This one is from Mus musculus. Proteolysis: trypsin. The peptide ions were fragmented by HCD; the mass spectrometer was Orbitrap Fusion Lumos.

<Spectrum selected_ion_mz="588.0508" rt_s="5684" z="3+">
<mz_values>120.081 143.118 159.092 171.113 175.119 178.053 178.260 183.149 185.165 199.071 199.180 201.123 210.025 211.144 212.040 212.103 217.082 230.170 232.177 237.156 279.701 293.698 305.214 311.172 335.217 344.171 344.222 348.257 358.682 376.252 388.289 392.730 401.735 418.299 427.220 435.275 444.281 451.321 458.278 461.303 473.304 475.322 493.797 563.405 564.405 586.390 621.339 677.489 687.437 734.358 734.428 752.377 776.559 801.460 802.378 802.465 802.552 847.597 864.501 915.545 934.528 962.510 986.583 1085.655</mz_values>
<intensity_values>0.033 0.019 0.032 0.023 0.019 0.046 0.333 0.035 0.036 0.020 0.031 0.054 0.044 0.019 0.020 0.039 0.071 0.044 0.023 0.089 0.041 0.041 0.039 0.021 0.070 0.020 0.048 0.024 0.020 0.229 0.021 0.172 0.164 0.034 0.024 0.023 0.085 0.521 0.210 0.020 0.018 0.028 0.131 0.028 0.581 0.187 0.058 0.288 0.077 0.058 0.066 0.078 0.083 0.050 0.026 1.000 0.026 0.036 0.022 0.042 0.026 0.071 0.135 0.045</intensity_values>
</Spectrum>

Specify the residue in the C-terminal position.
Lysine (K)

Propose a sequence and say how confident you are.
  (tmtpro)-APITDIAVIIK(tmtpro) (99%)

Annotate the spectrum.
{"int. AV-28": 143.118, "int. AV": 171.113, "int. PI-28": 183.149, "int. TD-18": 199.071, "int. PI": 211.144, "int. TD": 217.082, "cleaved tag": 305.214, "a1": 348.257, "b1": 376.252, "int. PITD": 427.220, "y1": 451.321, "b2": 473.304, "y2": 564.405, "b3": 586.390, "y3": 677.489, "b4": 687.437, "y4": 776.559, "b5": 802.465, "y5": 847.597, "b6": 915.545, "b7": 986.583, "b8": 1085.655}

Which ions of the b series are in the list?
b1, b2, b3, b4, b5, b6, b7 and b8.

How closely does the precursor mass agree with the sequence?
Computed m/z 588.0493, giving +2.5 ppm error.